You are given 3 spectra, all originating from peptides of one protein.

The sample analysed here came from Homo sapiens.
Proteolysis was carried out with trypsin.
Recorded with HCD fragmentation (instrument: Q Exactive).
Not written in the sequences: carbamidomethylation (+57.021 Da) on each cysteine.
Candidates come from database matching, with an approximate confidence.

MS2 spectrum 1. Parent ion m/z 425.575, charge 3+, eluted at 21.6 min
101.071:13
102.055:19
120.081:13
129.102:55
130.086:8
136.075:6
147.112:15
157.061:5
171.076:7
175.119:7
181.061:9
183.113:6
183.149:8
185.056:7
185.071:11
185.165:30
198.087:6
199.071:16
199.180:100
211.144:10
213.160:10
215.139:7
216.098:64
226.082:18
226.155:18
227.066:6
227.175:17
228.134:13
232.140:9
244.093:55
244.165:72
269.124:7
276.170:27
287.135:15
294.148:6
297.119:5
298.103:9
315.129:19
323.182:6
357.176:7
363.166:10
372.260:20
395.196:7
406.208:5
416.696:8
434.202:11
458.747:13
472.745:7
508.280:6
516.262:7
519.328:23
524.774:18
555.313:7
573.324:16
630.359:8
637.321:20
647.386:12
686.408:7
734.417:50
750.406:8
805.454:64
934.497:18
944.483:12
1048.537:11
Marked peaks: y1+ +K 147.112, y2+ +P 244.165, y3+ +K 372.260, y4+ +F 519.328, y5+ +Q 647.386, y6+ +S 734.417, y7+ +A 805.454, y8+ +E 934.497, y9+ +N 1048.537, y9++ 524.774, b2+ +II 227.175, y1-H2O+ 129.102, y1-NH3+ 130.086, y2-H2O+ 226.155, y5-NH3+ 630.359, y8-H2O++ 458.747, y9-NH3++ 516.262, a2+ 199.180, internal SQ-H2O 198.087, internal SQ 216.098, internal NE-H2O 226.082, internal IN 228.134, internal NE 244.093, internal ASQ-H2O 269.124, internal FK 276.170, internal ASQ 287.135, internal NEA-H2O 297.119, internal NEA 315.129, internal INE 357.176, internal SQF 363.166, internal ASQF 434.202, immonium Q 101.071, immonium E 102.055, immonium F 120.081
Candidates, best first: {"IINEASQFKPK": "99%"}

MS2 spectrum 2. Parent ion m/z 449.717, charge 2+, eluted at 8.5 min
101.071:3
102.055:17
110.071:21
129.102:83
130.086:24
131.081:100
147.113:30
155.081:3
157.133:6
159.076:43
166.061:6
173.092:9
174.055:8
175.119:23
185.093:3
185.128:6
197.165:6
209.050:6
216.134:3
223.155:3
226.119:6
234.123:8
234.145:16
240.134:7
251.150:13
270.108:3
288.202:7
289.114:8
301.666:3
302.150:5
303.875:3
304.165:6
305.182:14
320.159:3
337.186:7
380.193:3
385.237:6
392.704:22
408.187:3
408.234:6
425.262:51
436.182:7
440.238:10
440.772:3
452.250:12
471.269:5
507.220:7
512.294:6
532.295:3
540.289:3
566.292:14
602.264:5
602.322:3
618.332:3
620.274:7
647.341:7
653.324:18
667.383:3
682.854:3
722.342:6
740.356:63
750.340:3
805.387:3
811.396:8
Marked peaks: y1+ +K 147.113, y2+ +S 234.145, y3+ +A 305.182, y4+ +F 452.250, y5+ +N 566.292, y6+ +S 653.324, y7+ +S 740.356, y8+ +A 811.396, b2+ +SA 159.076, y1-H2O+ 129.102, y1-NH3+ 130.086, y2-H2O+ 216.134, y7-H2O+ 722.342, a2+ 131.081, internal SSN 289.114, internal SSNF 436.182
Candidates, best first: {"SASSNFASK": "99%"}

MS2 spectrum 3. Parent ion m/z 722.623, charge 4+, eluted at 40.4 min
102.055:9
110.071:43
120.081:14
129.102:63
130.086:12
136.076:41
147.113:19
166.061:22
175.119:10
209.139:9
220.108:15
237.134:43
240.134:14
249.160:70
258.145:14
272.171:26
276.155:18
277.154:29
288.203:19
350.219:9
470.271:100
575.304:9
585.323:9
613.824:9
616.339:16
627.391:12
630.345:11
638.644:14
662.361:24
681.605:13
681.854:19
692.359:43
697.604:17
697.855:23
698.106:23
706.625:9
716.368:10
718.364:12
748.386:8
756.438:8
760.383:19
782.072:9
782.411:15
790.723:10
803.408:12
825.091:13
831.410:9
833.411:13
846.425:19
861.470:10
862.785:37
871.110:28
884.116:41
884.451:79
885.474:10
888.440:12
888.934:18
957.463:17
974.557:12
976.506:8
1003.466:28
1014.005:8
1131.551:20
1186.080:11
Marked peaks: y1+ +K 147.113, y2+ +E 276.155, y5+ +GLE 575.304, y7+ +GQ 760.383, y8+ +Q 888.440, y9+ +D 1003.466, y16++ 888.934, y17++ +H 957.463, y17+++ 638.644, y18++ +L 1014.005, y22+++ 833.411, y23+++ +L 871.110, y24++++ +I 681.854, b2+ +YI 277.154, b6+ 748.386, b7+ +I 861.470, b8+ +L 974.557, b10++ +HD 613.824, y1-H2O+ 129.102, y1-NH3+ 130.086, y2-H2O+ 258.145, b5-NH3+ 616.339, a2+ 249.160, parent-NH3++++ 718.364, immonium E 102.055, immonium H 110.071, immonium Y 136.076
Candidates, best first: {"YILKDDILHDTSLTQKDQGQGLEEK": "99%"}

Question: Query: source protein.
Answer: Cardiomyopathy-associated protein 5 (CMYA5, Q8N3K9).